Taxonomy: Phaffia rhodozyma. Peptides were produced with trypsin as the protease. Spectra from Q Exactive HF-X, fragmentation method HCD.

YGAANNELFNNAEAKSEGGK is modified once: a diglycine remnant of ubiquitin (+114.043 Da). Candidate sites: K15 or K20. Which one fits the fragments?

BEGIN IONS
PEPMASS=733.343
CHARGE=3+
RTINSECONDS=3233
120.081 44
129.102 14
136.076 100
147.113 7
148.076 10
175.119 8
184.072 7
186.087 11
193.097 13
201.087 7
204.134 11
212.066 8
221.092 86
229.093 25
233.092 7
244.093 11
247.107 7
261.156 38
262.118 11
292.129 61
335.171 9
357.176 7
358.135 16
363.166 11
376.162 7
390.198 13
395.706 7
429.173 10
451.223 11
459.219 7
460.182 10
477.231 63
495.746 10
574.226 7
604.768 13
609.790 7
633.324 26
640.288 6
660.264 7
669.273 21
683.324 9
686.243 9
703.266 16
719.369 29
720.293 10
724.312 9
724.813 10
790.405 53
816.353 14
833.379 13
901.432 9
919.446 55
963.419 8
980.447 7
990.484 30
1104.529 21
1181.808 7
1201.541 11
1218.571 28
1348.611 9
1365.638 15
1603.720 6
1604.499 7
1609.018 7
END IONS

K15 carries the modification: YGAANNELFNNAEAK[GG]SEGGK. y2 at 204.134, y4 at 390.198 and y5 at 477.231 will fit K15 but will not fit K20.

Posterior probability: 0.99
Interpreted peaks:
- y1 +K, 147.113
- y2 +G, 204.134
- y3 +G, 261.156
- y4 +E, 390.198
- y5 +S, 477.231
- y6 +K[GG], 719.369
- y7 +A, 790.405
- y7^2+, 395.706
- y8 +E, 919.446
- y9 +A, 990.484
- y9^2+, 495.746
- y10 +N, 1104.529
- y11 +N, 1218.571
- y11^2+, 609.790
- y12 +F, 1365.638
- y12^2+, 683.324
- b2 +YG, 221.092
- b3 +A, 292.129
- b4 +A, 363.166
- b7 +NNE, 720.293
- b8 +L, 833.379
- b9 +F, 980.447
- y1-H2O, 129.102
- y5-H2O, 459.219
- y8-H2O, 901.432
- y8-H2O^2+, 451.223
- y11-NH3, 1201.541
- y12-NH3, 1348.611
- b5-NH3, 460.182
- b6-NH3, 574.226
- b7-NH3, 703.266
- b8-NH3, 816.353
- b9-NH3, 963.419
- a2, 193.097
- a4, 335.171
- internal AN, 186.087
- internal AE, 201.087
- internal NN, 229.093
- internal NE, 244.093
- internal FN, 262.118
- internal NEL, 357.176
- internal NNE, 358.135
- internal FNN, 376.162
- internal ANNE, 429.173
- immonium F, 120.081
- immonium Y, 136.076